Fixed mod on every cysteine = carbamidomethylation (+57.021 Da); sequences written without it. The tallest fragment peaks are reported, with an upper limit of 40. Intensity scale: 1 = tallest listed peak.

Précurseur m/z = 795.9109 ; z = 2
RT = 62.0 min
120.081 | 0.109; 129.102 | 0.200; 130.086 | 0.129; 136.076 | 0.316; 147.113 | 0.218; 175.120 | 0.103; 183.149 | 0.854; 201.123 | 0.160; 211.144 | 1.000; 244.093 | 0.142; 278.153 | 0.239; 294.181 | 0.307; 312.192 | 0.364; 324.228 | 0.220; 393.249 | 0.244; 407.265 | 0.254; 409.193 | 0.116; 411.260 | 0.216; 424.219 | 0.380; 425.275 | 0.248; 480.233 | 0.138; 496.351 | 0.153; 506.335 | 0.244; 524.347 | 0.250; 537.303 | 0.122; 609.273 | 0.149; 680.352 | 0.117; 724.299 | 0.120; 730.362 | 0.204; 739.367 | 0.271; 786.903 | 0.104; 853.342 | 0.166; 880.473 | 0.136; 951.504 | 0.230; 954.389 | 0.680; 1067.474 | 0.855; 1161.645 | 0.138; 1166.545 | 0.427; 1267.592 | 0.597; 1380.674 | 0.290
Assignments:
129.102  y1-H2O
130.086  y1-NH3
147.113  y1
183.149  a2
201.123  internal TV
211.144  b2
278.153  y2
294.181  internal PLT-H2O
312.192  internal PLT
324.228  b3
407.265  b4-H2O
409.193  y3
411.260  internal PLTV
425.275  b4
480.233  y4
496.351  a5
506.335  b5-H2O
524.347  b5
609.273  y5
724.299  y6
730.362  y13-H2O++
739.367  y13++
786.903  precursor-H2O++
853.342  y7
954.389  y8
1067.474  y9
1166.545  y10
1267.592  y11
1380.674  y12
Peptide candidates:
- LPLTVLTEDEAMMK (99%)
Modified residues: none
Precursor mass error: +1.7 ppm
Matched intensity: 82%
Taxon: Psylliodes chrysocephalus
Precursor neutral mass: 1589.807 Da
Residues whose order the peaks leave open: none
Likely also present: QHQQGNQTSTNPIASIFAWTR/3 at m/z 795.73, with y1 175.120, y5 680.352, y7 880.473, y8 951.504, y10 1161.645

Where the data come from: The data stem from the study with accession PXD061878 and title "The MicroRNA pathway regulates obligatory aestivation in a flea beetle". In terms of species, the sample is from Psylliodes chrysocephalus. Sample details: material: whole body, adult females (pool of 4). The digest was prepared with trypsin. Fragmentation: HCD; instrument: Q Exactive.